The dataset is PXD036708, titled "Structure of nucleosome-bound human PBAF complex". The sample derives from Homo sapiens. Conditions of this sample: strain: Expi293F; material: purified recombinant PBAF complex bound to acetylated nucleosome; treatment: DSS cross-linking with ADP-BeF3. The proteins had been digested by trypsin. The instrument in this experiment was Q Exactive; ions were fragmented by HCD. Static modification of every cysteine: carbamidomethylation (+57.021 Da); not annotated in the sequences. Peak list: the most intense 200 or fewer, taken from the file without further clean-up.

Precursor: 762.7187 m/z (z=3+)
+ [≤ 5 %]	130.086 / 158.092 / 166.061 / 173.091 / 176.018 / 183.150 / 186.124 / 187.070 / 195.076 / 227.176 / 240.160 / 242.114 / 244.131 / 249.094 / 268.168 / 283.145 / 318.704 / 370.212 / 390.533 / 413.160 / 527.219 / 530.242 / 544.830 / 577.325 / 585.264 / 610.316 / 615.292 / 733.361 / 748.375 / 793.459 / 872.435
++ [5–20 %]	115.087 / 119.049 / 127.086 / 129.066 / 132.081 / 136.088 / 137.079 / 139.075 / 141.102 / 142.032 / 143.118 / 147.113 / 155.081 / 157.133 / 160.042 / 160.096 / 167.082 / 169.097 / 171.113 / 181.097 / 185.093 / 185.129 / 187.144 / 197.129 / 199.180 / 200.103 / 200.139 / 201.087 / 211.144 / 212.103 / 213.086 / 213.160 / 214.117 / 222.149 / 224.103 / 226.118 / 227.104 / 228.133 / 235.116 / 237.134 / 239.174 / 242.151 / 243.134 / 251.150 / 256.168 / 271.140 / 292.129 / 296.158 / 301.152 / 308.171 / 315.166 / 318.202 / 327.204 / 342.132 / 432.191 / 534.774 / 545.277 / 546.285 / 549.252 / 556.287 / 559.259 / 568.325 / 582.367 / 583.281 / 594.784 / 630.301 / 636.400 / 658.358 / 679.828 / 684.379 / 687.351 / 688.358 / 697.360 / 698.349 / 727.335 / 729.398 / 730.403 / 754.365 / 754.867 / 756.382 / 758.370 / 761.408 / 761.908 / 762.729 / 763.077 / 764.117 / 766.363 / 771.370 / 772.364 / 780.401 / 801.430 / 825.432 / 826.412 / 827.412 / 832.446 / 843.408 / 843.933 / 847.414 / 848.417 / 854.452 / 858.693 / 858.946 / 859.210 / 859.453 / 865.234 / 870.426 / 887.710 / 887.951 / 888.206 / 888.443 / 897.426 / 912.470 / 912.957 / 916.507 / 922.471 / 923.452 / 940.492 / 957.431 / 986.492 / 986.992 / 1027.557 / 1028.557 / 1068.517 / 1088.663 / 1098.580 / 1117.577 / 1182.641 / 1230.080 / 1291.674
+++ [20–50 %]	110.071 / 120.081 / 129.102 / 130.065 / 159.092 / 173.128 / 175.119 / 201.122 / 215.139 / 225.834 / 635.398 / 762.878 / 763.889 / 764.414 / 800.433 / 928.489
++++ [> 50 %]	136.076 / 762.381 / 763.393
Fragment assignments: 147.113: y1+ +K, 244.131: y2+ +D(-h2o), 301.152: y3+ +G, 432.191: y4+ +M, 545.277: y5+ +L, 658.358: y6+ +I, 729.398: y7+ +A, 800.433: y8+ +A, 928.489: y9+ +Q, 1027.557: y10+ +V, 1098.580: y11+ +A, 780.401: y16++, 986.492: y20++, 201.122: b2+ +SI, 315.166: b3+ +N, 727.335: b7+, 897.426: b9+ +VA, 129.102: y1-H2O+, 130.086: y1-NH3+, 226.118: y2-H2O+, 227.104: y2-NH3+, 283.145: y3-H2O+, 173.128: a2+, 200.103: GAA internal, 242.151: AVA internal, 271.140: QAA internal, 292.129: AYG internal, 342.132: PDE internal, 136.076: Y immonium, 137.079: Y immonium isotope, 546.285: y5+ isotope, 730.403: y7+ isotope, 801.430: y8+ isotope, 986.992: y20++ isotope, 1028.557: y10+ isotope
Top candidate: SINPDEAVAYGAAVQAAILMGD(-h2o)K, probability 90%
Modified residues: dehydration on D22; Theoretical neutral mass: 2285.1362 Da; Error: -0.8 ppm; Explained intensity: 24%; Backbone bonds with an ion: 15 of 22; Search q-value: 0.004